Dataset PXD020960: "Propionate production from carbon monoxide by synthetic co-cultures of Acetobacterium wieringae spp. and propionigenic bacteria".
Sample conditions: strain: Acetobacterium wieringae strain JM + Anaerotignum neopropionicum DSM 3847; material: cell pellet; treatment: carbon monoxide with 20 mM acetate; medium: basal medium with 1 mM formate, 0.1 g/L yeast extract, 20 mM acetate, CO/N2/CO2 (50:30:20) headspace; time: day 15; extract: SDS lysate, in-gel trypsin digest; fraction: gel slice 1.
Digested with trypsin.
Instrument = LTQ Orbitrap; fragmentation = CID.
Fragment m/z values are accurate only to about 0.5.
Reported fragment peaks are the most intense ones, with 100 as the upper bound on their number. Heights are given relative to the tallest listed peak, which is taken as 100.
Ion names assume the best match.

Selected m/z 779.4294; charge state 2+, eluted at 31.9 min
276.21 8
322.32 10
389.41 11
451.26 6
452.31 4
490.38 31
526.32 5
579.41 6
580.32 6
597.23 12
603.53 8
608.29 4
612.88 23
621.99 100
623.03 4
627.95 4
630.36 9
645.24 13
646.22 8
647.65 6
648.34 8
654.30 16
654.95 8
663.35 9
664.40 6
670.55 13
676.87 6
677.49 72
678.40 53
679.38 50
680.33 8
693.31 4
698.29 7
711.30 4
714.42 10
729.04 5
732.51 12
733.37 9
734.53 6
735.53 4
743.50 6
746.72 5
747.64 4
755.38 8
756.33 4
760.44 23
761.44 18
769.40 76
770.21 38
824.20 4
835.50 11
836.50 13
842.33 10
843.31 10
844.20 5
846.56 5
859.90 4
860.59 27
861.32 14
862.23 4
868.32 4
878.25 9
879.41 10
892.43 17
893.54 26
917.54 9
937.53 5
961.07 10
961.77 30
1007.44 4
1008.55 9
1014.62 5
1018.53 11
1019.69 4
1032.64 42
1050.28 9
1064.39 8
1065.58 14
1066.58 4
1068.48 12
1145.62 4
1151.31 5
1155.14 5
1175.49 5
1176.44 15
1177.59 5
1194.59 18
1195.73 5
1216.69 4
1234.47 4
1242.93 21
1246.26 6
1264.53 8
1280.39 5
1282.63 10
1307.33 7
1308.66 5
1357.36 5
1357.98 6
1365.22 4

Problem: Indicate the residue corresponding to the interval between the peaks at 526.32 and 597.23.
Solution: The match is alanine (A): gap 70.91, residue mass 71.04.

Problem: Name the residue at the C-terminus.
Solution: R, that is, arginine.

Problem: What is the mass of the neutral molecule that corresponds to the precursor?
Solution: Subtract 1.00728 from the m/z and multiply the result by 2: 1556.844 Da.

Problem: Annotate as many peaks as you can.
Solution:
276.21	y2 +TR
389.41	y3 +I
490.38	y4 +T
603.53	y5 +I
732.51	y6 +E
860.59	y7 +Q
961.77	y8 +T
1032.64	y9 +A
1145.62	y10 +I
1242.93	y11 +P
621.99	y11^2
526.32	b5
597.23	b6 +A
1068.48	b10
1282.63	b12 +TI
714.42	y6-H2O
1014.62	y9-H2O
579.41	b6-H2O
937.53	b9-H2O
670.55	y12-H2O^2 or a7

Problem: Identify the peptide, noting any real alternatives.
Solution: SIDPIATQEITITR (confidence 99%)